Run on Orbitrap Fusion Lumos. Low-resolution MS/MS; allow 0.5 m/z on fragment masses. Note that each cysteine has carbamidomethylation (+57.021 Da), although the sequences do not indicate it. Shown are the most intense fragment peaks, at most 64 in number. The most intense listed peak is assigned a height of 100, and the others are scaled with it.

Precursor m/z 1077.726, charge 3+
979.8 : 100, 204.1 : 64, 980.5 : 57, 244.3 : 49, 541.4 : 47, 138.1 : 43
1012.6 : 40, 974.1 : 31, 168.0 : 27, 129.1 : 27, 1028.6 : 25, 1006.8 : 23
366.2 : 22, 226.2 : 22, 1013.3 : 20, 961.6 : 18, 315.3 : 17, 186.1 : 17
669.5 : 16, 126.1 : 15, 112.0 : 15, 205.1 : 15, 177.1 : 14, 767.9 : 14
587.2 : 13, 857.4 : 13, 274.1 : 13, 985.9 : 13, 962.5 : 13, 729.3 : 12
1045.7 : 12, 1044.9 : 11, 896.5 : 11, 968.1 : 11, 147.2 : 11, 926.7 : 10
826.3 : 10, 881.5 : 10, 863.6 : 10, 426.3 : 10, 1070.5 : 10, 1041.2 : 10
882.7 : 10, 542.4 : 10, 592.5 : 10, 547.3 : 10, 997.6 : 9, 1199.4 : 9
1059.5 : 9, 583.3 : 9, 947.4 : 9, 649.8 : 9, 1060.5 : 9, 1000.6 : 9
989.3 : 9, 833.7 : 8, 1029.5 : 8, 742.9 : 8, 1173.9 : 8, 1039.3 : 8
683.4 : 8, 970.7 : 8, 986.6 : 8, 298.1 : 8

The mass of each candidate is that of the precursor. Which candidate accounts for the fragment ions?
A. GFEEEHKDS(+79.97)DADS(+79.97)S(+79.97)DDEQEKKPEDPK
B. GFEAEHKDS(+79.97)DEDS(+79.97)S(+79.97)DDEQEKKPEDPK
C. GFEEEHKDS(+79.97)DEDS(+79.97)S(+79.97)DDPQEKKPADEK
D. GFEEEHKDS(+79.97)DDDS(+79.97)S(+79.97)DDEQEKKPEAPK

Answer: D, GFEEEHKDS(+79.97)DDDS(+79.97)S(+79.97)DDEQEKKPEAPK.

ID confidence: firm, 99%
Fragment matches: y16-H2O 2+ = 980.5 | y2 = 244.3 | y5 = 541.4 | y3 = 315.3 | y6 = 669.5 | b7 = 857.4 | b6 = 729.3 | y1 = 147.2 | y8 = 926.7 | b13 2+ = 826.3 | y4-H2O = 426.3 | y5 isotope = 542.4 | y10 2+ or b5 = 592.5 | y16 2+ = 989.3 | b12 2+ = 742.9 | y3-NH3 = 298.1